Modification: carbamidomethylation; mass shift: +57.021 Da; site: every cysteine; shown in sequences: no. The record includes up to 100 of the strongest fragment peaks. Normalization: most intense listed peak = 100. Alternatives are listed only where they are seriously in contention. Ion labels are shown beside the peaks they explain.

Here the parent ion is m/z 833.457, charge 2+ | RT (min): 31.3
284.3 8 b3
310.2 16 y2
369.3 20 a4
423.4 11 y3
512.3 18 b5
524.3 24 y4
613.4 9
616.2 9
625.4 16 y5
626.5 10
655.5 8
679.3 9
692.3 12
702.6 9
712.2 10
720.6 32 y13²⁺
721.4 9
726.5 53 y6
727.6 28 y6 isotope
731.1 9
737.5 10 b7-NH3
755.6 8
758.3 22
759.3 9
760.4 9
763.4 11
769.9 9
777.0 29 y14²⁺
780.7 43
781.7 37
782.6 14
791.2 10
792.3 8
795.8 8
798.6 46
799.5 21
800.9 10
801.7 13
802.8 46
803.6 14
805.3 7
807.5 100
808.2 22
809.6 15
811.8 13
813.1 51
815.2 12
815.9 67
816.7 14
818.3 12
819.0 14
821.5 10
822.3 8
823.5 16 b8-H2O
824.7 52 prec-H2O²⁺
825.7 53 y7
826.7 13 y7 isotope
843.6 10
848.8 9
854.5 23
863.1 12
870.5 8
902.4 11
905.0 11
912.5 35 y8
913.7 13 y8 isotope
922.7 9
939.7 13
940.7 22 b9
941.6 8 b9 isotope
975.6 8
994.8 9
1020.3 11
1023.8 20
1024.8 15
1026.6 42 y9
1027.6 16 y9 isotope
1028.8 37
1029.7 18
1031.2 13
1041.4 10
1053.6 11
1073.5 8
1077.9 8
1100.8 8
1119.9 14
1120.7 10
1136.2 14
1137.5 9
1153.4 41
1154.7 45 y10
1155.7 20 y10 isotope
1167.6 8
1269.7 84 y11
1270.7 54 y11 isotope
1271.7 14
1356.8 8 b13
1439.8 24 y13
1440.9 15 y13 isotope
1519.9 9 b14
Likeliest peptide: LLGIDQNSVTTTLYK - confident
Modified residues: none | Molecular formula: C74H124N18O25 | Intensity explained: 41% | Bonds covered: 14 of 14 | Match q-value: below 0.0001 | Protein match: TetR family transcriptional regulator (B2M23_01870, A0AAC9QRK4) | Position in protein: 184-198 | Protein's organism: Eubacterium limosum | Observed mass: 1664.899 Da

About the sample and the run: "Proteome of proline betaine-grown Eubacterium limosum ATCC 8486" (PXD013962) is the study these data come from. Source organism: Eubacterium limosum. The sample: strain: ATCC 8486; material: cells; medium: defined medium with 50 mM proline betaine; treatment: growth substrate proline betaine. Digestion of the proteins employed trypsin. MS instrument: Orbitrap Fusion. Low-resolution MS/MS; allow 0.5 m/z on fragment masses.